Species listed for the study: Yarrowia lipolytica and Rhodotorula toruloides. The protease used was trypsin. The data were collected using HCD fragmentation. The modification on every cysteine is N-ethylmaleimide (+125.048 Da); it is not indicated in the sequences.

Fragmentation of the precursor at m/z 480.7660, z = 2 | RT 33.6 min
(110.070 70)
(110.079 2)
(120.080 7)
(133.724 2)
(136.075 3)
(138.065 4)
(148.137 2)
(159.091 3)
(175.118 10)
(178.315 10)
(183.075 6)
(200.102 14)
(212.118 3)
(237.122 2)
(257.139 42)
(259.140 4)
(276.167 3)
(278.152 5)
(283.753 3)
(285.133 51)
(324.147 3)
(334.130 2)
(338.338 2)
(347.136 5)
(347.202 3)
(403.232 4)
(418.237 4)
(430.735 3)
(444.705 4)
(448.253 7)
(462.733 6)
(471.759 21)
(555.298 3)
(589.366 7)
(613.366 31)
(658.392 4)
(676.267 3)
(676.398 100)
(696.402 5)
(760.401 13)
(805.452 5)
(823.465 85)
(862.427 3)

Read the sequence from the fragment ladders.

Neutral precursor mass: 959.517 Da, from m/z 480.7660 at charge 2+.

y ladder, read from the C-terminal end, beginning with water plus a proton (19.018):
y1 175.118: +156.100 = R
y2 276.167: +101.049 = T
y? 589.366: +313.199 = a gap that this step does not resolve
y? 676.398: +87.032 = S
y? 823.465: +147.067 = F
Delta (MH+ - last y): 137.06 = H

That gives HFS[313.199]TR; these steps do not settle the rest.

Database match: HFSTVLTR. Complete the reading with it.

TVL accounts for the 313.199 gap (calc. 313.200).
The whole peptide comes to 959.519 Da, against 959.517 measured.

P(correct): 0.99
Interpreted peaks: y6+ = 676.398, y7+ = 823.465, immonium H = 110.070, b2+ = 285.133, a2+ = 257.139, parent-H2O++ = 471.759, y1+ = 175.118, immonium F = 120.080, y5+ = 589.366, y7-H2O+ = 805.452, y6-H2O+ = 658.392, y7-H2O++ = 403.232, y2-NH3+ = 259.140, y2+ = 276.167